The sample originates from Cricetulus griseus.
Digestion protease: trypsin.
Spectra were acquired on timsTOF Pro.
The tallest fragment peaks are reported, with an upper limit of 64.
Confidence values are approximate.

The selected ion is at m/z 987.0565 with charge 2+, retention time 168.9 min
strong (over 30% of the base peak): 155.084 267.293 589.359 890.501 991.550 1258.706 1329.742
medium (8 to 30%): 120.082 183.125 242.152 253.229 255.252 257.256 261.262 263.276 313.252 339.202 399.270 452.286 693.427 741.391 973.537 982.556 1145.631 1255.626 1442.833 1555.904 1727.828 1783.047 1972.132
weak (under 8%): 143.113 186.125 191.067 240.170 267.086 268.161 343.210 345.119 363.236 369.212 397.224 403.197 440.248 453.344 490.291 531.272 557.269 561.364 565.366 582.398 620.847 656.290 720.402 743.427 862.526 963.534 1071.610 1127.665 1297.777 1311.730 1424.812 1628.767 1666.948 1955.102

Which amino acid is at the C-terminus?
D (aspartate).

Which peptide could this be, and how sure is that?
[TMTpro]-GQVPGFTPGLAILQVGD
How sure: firm
Alternative assignments: none

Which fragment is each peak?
{"y2": 191.067, "y5": 531.272, "y10": 982.556, "b2": 490.291, "b3": 589.359, "b5": 743.427, "b6": 890.501, "b7": 991.550, "b9": 1145.631, "b10": 1258.706, "b11": 1329.742, "b12": 1442.833, "b13": 1555.904, "b15": 1783.047, "b7-H2O": 973.537, "b11-H2O": 1311.730, "b12-H2O": 1424.812, "b14-NH3": 1666.948, "a3": 561.364, "int PGLA": 339.202, "int TPGL": 369.212, "int PGFT": 403.197, "int PGLAI": 452.286, "int PGFTPG": 557.269, "int PGLAIL": 565.366, "F immonium": 120.082}